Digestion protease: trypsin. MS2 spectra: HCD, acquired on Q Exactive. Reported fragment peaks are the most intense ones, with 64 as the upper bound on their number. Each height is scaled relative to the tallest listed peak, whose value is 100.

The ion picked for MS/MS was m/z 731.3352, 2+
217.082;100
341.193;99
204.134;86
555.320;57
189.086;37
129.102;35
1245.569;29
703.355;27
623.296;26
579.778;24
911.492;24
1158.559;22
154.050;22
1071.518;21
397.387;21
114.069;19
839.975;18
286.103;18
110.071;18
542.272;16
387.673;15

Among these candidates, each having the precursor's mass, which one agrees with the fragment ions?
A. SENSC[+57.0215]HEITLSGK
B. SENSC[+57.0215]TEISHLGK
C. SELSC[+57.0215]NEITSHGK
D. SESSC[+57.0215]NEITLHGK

Option D. The b and y ions that match come to 4 for A, 4 for B, 5 for C and 10 for D.

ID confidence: 99%
Identified fragments:
- 217.082: b2
- 341.193: y3
- 204.134: y2
- 555.320: y5
- 189.086: a2
- 129.102: y1-H2O
- 1245.569: y11
- 623.296: y11(2+)
- 579.778: y10(2+)
- 911.492: y8
- 1158.559: y10
- 1071.518: y9
- 286.103: b3-H2O
- 110.071: immonium H